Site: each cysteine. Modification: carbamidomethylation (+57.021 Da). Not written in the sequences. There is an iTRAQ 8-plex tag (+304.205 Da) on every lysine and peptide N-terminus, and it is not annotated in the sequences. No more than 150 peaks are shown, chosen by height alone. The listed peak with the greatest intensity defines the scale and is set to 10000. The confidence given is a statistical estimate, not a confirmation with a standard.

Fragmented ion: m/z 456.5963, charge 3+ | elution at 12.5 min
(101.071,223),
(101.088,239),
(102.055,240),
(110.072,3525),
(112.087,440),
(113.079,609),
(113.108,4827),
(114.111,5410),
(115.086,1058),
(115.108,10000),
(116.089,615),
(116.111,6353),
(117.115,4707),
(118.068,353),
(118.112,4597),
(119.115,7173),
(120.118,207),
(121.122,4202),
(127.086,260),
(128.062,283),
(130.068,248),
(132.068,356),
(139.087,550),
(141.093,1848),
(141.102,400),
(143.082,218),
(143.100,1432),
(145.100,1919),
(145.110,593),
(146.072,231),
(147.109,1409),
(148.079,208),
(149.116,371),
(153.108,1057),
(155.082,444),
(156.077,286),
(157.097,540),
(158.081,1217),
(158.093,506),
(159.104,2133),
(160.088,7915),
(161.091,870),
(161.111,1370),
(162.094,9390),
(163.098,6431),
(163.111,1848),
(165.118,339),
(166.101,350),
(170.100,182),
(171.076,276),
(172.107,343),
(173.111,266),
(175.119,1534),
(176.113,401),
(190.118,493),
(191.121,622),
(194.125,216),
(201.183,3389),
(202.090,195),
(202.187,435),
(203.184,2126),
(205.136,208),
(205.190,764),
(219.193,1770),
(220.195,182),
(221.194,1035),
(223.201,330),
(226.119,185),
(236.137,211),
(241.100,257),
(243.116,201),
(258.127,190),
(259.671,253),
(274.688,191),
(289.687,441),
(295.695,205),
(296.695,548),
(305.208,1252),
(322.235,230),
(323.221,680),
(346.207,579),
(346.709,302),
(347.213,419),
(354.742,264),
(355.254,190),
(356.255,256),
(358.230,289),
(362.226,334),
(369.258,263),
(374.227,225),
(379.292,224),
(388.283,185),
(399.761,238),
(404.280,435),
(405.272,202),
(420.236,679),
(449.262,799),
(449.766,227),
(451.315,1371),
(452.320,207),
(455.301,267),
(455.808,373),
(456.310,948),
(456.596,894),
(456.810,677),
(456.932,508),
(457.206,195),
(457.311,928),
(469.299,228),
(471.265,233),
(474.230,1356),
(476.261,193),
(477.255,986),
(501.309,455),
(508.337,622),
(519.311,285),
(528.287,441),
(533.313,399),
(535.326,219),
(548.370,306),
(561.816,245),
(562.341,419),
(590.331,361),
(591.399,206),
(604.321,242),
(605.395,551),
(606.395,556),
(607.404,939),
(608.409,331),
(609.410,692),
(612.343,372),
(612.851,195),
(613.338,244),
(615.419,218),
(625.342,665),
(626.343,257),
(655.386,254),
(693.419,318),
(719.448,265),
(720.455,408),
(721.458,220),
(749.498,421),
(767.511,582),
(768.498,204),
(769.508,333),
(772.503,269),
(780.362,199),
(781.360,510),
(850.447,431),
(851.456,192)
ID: GRPGAPGPAGAR, probability 0.90
Mods: only the fixed ones
Chemical formula: C51[13C]7H98N21[15N]O16
Error: -4.8 ppm
Cleavages seen: 8 of 11
Fragment ions:
m/z 112.087: Imm-R-17
m/z 113.108: tag reporter
m/z 114.111: tag reporter
m/z 115.108: tag reporter
m/z 116.111: tag reporter
m/z 117.115: tag reporter
m/z 118.112: tag reporter
m/z 119.115: tag reporter
m/z 120.118: tag reporter
m/z 121.122: tag reporter
m/z 158.093: y_1-17
m/z 175.119: y_1
m/z 236.137: y_5^2+
m/z 259.671: b_2^2+
m/z 362.226: b_1
m/z 449.262: b_7^2+
m/z 449.766: b_7^2+ 13C
m/z 456.596: p^3+
m/z 456.932: p^3+ 13C
m/z 471.265: y_5
m/z 501.309: b_2-17
m/z 528.287: y_6
m/z 533.313: b_9^2+
m/z 561.816: b_10^2+
m/z 625.342: y_7
m/z 626.343: y_7 13C
m/z 655.386: b_4-17
m/z 850.447: y_10
m/z 851.456: y_10 13C

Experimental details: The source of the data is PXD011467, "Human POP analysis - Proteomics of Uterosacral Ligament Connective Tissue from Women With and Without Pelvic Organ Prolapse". Sample origin: Homo sapiens. Proteolysis was carried out with trypsin. Acquisition was done on Q Exactive.